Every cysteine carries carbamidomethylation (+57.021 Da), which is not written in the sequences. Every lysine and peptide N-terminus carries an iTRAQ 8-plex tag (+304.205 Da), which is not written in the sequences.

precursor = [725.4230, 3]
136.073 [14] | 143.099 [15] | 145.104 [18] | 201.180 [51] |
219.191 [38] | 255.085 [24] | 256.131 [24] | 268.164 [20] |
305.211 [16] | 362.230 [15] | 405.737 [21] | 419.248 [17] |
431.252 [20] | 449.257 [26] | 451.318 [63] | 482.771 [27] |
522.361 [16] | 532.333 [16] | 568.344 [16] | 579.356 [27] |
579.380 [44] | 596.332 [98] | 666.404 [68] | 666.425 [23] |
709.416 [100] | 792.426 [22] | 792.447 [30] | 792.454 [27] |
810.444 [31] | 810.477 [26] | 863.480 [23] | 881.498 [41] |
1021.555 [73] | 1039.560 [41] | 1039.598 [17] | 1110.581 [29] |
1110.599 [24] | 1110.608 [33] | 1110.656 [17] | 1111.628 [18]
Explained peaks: 451.318 is y1 +K, 522.361 is y2 +A, 579.380 is y3 +G, 666.404 is y4 +S, 568.344 is y9++, 362.230 is b1 +G, 596.332 is b3 +SF, 709.416 is b4 +I, 810.477 is b5 +T, 881.498 is b6 +A, 1039.560 is b8 +TG, 1110.608 is b9 +A, 431.252 is b2-H2O, 792.454 is b5-H2O, 863.480 is b6-H2O, 1021.555 is b8-H2O, 305.211 is whole tag
Ranked matches:
- GSFITATGALATLSGAK | 99%
Elemental formula: C83[13C]14H164N24[15N]2O29; Calculated monoisotopic mass: 2173.2568 Da; Precursor error: -4.4 ppm; Intensity explained: 57%; Bonds covered: 11 of 16; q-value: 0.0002; Order not fixed by the main ion series: S2-F3, T7-G8, L10-L13

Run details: The sample was obtained from Arachis hypogaea. The sample: run type: fraction series; material: shell; extract: high-pH reversed-phase peptide fraction; itraq channels: mixed treatment conditions. The protease here was trypsin. The mass spectrometer used for acquisition was TripleTOF 5600.